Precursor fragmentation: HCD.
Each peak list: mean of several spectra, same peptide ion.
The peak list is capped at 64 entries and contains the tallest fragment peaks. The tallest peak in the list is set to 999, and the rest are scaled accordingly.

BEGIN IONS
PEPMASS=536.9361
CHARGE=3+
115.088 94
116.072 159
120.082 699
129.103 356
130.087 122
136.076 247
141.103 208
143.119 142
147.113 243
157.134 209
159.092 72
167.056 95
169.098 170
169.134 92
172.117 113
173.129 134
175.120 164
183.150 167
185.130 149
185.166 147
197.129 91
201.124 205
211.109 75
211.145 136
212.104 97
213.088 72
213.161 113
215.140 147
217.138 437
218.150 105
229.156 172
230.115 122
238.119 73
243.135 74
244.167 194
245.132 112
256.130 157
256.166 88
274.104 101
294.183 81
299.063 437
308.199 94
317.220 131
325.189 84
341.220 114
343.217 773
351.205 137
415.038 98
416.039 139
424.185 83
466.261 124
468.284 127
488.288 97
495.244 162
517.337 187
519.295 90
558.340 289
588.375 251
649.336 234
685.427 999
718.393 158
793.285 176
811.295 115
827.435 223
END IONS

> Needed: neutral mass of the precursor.
Subtract 1.00728 from the m/z and multiply the result by 3: 1607.786 Da.

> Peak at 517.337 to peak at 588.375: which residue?
The residue matching the gap of 71.038 is alanine (A), residue mass 71.037.

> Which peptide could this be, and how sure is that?
DGTMSDFGIPASIVAK [almost certain]

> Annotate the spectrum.
685.427: y7; 343.217: y7²⁺; 120.082: Imm-F; 129.103: y1-H2O; 588.375: y6; 147.113: y1; 201.124: y2-NH3; 517.337: y5; 793.285: b8-H2O; 256.130: int(PAS); 317.220: y3; 468.284: int(PASIV); 130.087: y1-NH3; 811.295: b8; 218.150: y2; 274.104: b3; 238.119: int(PAS-H2O)

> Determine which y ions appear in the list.
y1, y2, y3, y5, y6 and y7.